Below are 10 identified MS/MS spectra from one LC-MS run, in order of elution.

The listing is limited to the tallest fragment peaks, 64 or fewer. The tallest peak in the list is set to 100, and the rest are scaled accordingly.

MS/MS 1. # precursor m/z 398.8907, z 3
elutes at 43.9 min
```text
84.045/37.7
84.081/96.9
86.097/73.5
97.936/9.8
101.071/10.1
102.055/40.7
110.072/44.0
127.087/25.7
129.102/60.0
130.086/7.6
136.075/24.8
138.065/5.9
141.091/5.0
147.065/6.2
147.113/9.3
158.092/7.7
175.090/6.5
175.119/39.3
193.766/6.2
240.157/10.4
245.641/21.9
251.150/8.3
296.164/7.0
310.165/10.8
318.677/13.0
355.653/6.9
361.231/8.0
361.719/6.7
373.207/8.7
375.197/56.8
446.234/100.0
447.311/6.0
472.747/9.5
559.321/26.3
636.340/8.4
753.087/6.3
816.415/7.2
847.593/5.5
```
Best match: KLHQELAAER [99%]
Precursor error: -1.2 ppm | Share of listed intensity explained: 72% | Protein: non-specific serine/threonine protein kinase (NEMVEDRAFT_v1g135014, A7SW93) | Residues: 53-62 | Order not fixed by the main ion series: K1-H3, Q4-E5, A8-E9
Identified fragments:
- 175.119: y1+
- 375.197: y3+
- 446.234: y4+
- 559.321: y5+
- 816.415: y7+
- 636.340: b5+
- 318.677: b5++
- 158.092: y1-NH3+
- 361.231: b3-H2O+
- 245.641: b4-NH3++
- 310.165: b5-NH3++
- 251.150: internal LH
- 84.045: imm E-H2O
- 84.081: imm K-NH3
- 86.097: imm L/I
- 101.071: imm Q
- 102.055: imm E
- 110.072: imm H

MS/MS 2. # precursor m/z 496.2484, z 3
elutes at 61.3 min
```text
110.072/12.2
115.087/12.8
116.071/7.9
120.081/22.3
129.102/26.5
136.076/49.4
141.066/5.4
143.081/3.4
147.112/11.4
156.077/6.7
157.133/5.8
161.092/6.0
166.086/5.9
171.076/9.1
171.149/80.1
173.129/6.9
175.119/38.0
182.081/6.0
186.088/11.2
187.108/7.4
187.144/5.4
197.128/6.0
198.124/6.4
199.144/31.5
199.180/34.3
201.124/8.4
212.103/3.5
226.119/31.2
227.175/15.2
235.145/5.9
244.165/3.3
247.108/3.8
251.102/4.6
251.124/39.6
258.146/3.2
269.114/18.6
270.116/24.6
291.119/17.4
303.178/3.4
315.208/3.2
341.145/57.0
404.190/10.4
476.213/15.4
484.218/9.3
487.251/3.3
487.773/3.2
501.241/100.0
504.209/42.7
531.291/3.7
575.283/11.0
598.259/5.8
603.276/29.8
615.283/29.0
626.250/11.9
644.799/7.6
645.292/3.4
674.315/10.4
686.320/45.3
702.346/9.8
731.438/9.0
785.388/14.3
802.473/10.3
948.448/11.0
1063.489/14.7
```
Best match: VVPQDYVANPNDR [99%]
Precursor error: +1.5 ppm | Share of listed intensity explained: 65% | Protein: Uncharacterized protein (NEMVEDRAFT_v1g243450, A7S7W7) | Residues: 93-105 | Order not fixed by the main ion series: P3-Q4, N11-D12
Identified fragments:
- 175.119: y1+
- 404.190: y3+
- 501.241: y4+
- 251.124: y4++
- 615.283: y5+
- 686.320: y6+
- 785.388: y7+
- 948.448: y8+
- 1063.489: y9+
- 644.799: y11++
- 199.144: b2+
- 702.346: b6+
- 484.218: y4-NH3+
- 598.259: y5-NH3+
- 171.149: a2+
- 186.088: internal AN
- 197.128: internal VP
- 198.124: internal PQ-CO
- 212.103: internal NP
- 226.119: internal PQ
- 341.145: internal PQD
- 504.209: internal PQDY
- 603.276: internal PQDYV
- 674.315: internal PQDYVA
- 136.076: imm Y

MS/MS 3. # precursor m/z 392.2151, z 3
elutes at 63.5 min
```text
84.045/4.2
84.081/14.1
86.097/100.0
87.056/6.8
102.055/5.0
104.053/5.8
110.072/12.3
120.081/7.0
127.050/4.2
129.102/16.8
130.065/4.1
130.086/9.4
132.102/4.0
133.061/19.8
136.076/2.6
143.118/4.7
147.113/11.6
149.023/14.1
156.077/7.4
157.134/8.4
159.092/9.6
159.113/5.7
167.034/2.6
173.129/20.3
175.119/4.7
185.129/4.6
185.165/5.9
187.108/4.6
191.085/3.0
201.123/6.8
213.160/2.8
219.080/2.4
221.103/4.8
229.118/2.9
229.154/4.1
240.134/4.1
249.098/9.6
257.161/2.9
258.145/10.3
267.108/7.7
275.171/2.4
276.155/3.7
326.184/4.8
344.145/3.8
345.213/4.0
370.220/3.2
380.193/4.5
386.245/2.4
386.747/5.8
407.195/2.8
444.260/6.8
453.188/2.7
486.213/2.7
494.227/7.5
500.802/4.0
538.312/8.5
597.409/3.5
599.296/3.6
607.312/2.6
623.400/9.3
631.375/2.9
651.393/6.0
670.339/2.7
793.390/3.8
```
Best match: SLDDIIKDQK [90%]
Precursor error: -0.5 ppm | Share of listed intensity explained: 42% | Protein: UAP56-interacting factor (NEMVEDRAFT_v1g247672, A7SVP5) | Residues: 8-17 | Order not fixed by the main ion series: S1-L2, D3-I5, I6-D8
Identified fragments:
- 147.113: y1+
- 275.171: y2+
- 631.375: y5+
- 201.123: b2+
- 129.102: y1-H2O+
- 130.086: y1-NH3+
- 257.161: y2-H2O+
- 258.145: y2-NH3+
- 173.129: a2+
- 344.145: internal LDD
- 84.045: imm Q-NH3
- 84.081: imm K-NH3
- 86.097: imm L/I

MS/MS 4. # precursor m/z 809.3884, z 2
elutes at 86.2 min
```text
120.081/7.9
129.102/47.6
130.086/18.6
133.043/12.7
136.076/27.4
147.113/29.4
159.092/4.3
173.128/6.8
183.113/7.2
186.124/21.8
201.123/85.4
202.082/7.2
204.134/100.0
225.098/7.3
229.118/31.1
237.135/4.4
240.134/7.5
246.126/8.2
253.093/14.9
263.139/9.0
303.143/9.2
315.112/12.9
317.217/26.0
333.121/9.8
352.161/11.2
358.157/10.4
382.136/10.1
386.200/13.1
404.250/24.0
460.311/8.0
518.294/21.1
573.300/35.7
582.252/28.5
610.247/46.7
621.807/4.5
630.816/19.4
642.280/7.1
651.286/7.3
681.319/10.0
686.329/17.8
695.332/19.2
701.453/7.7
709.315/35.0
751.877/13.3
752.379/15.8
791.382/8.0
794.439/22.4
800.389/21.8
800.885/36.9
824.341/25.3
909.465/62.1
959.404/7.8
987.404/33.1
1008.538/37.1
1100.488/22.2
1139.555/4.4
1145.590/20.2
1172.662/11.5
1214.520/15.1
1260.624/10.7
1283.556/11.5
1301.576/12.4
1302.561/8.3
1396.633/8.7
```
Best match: DIEDHVDYLNSLGK [99%]
Precursor error: -3.7 ppm | Share of listed intensity explained: 88% | Order not fixed by the main ion series: none
Identified fragments:
- 147.113: y1+
- 204.134: y2+
- 317.217: y3+
- 404.250: y4+
- 518.294: y5+
- 794.439: y7+
- 909.465: y8+
- 1008.538: y9+
- 1145.590: y10+
- 573.300: y10++
- 1260.624: y11+
- 630.816: y11++
- 695.332: y12++
- 751.877: y13++
- 229.118: b2+
- 358.157: b3+
- 610.247: b5+
- 709.315: b6+
- 824.341: b7+
- 987.404: b8+
- 1100.488: b9+
- 1214.520: b10+
- 1301.576: b11+
- 651.286: b11++
- 129.102: y1-H2O+
- 130.086: y1-NH3+
- 186.124: y2-H2O+
- 621.807: y11-H2O++
- 686.329: y12-H2O++
- 1283.556: b11-H2O+
- 642.280: b11-H2O++
- 1396.633: b12-H2O+
- 201.123: a2+
- 582.252: a5+
- 681.319: a6+
- 959.404: a8+
- 800.389: p-H2O++
- 800.885: p-NH3++
- 202.082: internal NS
- 225.098: internal DH-CO
- 237.135: internal HV
- 253.093: internal DH
- 352.161: internal DHV
- 382.136: internal EDH
- 136.076: imm Y
- 752.379: y13++ 13C

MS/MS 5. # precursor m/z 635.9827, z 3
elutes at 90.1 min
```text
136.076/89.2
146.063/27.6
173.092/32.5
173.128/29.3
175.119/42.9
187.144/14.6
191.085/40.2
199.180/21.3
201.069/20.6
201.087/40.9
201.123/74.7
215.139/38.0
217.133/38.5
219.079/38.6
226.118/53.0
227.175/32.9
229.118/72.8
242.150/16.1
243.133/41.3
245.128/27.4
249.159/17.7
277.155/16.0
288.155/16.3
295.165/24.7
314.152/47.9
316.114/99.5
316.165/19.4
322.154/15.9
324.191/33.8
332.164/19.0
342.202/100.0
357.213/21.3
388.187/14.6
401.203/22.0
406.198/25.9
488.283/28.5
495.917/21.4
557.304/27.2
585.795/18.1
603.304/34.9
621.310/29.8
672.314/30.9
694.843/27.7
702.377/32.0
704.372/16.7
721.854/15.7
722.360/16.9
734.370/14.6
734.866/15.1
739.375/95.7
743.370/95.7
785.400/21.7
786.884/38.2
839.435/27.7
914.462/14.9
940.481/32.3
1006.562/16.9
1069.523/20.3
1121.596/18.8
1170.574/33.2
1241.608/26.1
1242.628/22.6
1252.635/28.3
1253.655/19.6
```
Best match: AEDIPQMDSGFIEGIKR [90%]
Precursor error: -2.1 ppm | Share of listed intensity explained: 18% | Protein: C2 domain-containing protein (NEMVEDRAFT_v1g50268, A7SHC0) | Residues: 184-200 | Order not fixed by the main ion series: A1-E2, P5-Q6, S9-K16
Identified fragments:
- 175.119: y1+
- 1006.562: y9+
- 1121.596: y10+
- 1252.635: y11+
- 739.375: y13++
- 201.087: b2+
- 316.114: b3+
- 173.092: a2+

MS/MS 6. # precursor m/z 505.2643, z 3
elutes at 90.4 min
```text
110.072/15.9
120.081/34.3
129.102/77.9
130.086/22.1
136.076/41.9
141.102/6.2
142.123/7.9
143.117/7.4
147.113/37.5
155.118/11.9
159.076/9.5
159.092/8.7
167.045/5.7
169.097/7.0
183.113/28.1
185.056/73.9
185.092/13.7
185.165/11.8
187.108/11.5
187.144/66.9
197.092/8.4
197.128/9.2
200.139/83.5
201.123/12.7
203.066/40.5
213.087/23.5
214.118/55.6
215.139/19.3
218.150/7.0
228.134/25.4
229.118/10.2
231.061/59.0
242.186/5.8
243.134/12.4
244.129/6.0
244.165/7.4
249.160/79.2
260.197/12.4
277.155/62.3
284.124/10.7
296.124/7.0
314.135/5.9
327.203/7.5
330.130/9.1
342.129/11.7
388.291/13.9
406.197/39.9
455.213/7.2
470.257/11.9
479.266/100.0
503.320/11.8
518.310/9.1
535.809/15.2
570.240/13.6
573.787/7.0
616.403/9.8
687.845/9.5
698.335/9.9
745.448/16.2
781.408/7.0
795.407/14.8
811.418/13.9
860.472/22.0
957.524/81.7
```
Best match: DDVNLPDELDKLK [99%]
Precursor error: +2.6 ppm | Share of listed intensity explained: 40% | Protein: Calponin-homology (CH) domain-containing protein (NEMVEDRAFT_v1g239614, A7RNL3) | Residues: 2350-2362 | Order not fixed by the main ion series: none
Identified fragments:
- 147.113: y1+
- 260.197: y2+
- 388.291: y3+
- 503.320: y4+
- 616.403: y5+
- 745.448: y6+
- 860.472: y7+
- 957.524: y8+
- 479.266: y8++
- 535.809: y9++
- 231.061: b2+
- 330.130: b3+
- 129.102: y1-H2O+
- 130.086: y1-NH3+
- 242.186: y2-H2O+
- 470.257: y8-H2O++
- 203.066: a2+
- 327.203: internal VNL
- 342.129: internal PDE
- 455.213: internal LPDE
- 570.240: internal PDELD
- 698.335: internal PDELDK

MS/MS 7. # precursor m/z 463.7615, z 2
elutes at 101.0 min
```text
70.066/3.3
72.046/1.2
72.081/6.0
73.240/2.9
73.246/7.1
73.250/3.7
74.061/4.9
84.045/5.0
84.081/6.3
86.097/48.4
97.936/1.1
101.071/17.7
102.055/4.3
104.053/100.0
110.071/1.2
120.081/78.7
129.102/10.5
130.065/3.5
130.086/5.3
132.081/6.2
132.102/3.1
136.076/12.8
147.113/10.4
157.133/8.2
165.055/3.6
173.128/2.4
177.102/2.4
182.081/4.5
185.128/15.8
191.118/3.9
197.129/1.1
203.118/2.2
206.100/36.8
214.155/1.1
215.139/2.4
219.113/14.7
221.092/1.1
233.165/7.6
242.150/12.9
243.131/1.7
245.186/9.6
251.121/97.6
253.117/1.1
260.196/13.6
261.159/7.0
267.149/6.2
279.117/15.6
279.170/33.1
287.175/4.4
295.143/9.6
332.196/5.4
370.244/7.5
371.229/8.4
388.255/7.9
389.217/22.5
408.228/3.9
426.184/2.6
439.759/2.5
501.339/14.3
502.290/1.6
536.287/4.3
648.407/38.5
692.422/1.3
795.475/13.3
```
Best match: MFFLQIK [99%]
Precursor error: -1.2 ppm | Share of listed intensity explained: 72% | Protein: FERM domain-containing protein (NEMVEDRAFT_v1g247943, A7SXF9) | Residues: 105-111 | Order not fixed by the main ion series: none
Identified fragments:
- 147.113: y1+
- 260.196: y2+
- 388.255: y3+
- 501.339: y4+
- 648.407: y5+
- 795.475: y6+
- 279.117: b2+
- 426.184: b3+
- 129.102: y1-H2O+
- 130.086: y1-NH3+
- 370.244: y3-H2O+
- 371.229: y3-NH3+
- 251.121: a2+
- 214.155: internal LQ-CO
- 233.165: internal FL-CO
- 242.150: internal LQ
- 261.159: internal FL
- 267.149: internal FF-CO
- 295.143: internal FF
- 389.217: internal FLQ
- 408.228: internal FFL
- 536.287: internal FFLQ
- 84.045: imm Q-NH3
- 84.081: imm K-NH3
- 86.097: imm L/I
- 101.071: imm Q
- 104.053: imm M
- 120.081: imm F

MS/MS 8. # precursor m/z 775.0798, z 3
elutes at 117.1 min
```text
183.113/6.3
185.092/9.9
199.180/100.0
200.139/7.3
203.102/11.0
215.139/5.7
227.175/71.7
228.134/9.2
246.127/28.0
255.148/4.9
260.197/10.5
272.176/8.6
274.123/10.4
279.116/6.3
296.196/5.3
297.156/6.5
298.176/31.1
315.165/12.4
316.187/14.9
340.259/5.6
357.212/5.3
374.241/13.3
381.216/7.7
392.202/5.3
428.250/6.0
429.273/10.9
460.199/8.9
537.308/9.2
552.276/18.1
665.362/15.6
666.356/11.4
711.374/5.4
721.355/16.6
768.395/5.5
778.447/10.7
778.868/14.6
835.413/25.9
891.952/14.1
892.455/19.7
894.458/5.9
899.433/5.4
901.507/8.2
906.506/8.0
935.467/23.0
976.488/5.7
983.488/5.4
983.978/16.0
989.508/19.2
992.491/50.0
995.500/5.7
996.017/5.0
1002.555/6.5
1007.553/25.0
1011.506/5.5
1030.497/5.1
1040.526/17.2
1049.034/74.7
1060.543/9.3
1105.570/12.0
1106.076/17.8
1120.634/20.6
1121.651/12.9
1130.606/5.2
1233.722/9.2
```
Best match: ILLNSLLDFERDQTQYNLK [99%]
Precursor error: -1.9 ppm | Share of listed intensity explained: 60% | Order not fixed by the main ion series: F9-D12, Q13-T14, L18-K19
Identified fragments:
- 260.197: y2+
- 374.241: y3+
- 537.308: y4+
- 665.362: y5+
- 894.458: y7+
- 721.355: y11++
- 778.868: y12++
- 835.413: y13++
- 891.952: y14++
- 935.467: y15++
- 992.491: y16++
- 1049.034: y17++
- 1105.570: y18++
- 227.175: b2+
- 340.259: b3+
- 357.212: y3-NH3+
- 983.488: y16-H2O++
- 983.978: y16-NH3++
- 1040.526: y17-NH3++
- 199.180: a2+
- 200.139: internal LN-CO
- 228.134: internal LN
- 297.156: internal LNS-H2O
- 315.165: internal LNS
- 428.250: internal LLNS
- 892.455: y14++ 13C
- 1106.076: y18++ 13C

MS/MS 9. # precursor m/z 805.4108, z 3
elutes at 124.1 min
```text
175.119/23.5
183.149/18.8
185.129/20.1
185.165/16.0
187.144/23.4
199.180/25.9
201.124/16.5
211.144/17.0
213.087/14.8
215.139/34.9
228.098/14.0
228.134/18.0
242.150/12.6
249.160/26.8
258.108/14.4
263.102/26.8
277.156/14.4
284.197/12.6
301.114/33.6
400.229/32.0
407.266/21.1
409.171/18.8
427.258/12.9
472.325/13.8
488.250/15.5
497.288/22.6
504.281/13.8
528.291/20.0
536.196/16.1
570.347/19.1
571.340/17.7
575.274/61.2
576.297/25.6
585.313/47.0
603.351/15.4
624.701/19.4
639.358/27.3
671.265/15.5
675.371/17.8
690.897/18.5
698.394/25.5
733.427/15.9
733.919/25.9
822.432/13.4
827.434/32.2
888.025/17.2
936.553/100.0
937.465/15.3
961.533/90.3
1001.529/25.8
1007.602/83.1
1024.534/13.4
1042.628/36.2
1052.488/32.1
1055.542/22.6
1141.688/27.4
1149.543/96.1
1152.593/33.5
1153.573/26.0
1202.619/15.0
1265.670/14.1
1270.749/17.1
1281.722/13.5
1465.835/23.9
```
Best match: LYFTKEELAGLPDDFVNSLDK [90%]
Precursor error: +2.2 ppm | Share of listed intensity explained: 23% | Protein: Peptidase M3A/M3B catalytic domain-containing protein (NEMVEDRAFT_v1g178888, A7RJZ8) | Residues: 175-195 | Order not fixed by the main ion series: L1-Y2, F3-L8, A9-G10, N17-K21
Identified fragments:
- 576.297: y5+
- 675.371: y6+
- 822.432: y7+
- 937.465: y8+
- 1052.488: y9+
- 1149.543: y10+
- 575.274: y10++
- 277.156: b2+
- 1024.534: b8+
- 1152.593: b10+
- 1265.670: b11+
- 249.160: a2+
- 242.150: internal LAG

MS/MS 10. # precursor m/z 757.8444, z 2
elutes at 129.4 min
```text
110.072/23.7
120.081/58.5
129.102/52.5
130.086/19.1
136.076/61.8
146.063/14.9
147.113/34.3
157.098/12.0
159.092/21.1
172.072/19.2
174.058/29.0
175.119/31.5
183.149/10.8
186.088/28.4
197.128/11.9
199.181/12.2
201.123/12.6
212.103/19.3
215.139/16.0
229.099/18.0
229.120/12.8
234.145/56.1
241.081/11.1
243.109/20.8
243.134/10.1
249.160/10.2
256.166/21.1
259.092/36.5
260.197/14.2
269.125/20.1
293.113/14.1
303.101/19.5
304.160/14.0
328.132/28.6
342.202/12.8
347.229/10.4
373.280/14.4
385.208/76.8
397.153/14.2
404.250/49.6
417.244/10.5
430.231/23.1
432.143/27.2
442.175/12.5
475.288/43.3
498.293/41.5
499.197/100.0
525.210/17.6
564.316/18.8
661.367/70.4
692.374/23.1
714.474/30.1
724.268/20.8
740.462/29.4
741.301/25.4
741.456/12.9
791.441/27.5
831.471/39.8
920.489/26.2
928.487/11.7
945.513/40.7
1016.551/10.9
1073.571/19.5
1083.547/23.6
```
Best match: [Acetyl]-MEEYEVQFLER [99%]
Precursor error: -1.1 ppm | Share of listed intensity explained: 23% | Protein: CMP/dCMP-type deaminase domain-containing protein (NEMVEDRAFT_v1g205539, A7S1Z0) | Residues: 1-11 | Order not fixed by the main ion series: none
Identified fragments:
- 175.119: y1+
- 304.160: y2+
- 417.244: y3+
- 564.316: y4+
- 692.374: y5+
- 791.441: y6+
- 920.489: y7+
- 1083.547: y8+
- 174.058: b1+
- 303.101: b2+
- 432.143: b3+
- 146.063: a1+
- 120.081: imm F
- 136.076: imm Y

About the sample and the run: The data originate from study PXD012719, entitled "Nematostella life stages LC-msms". Organism of origin: Nematostella vectensis. The peptides come from proteins digested with trypsin. Instrument: Q Exactive (fragmentation by HCD).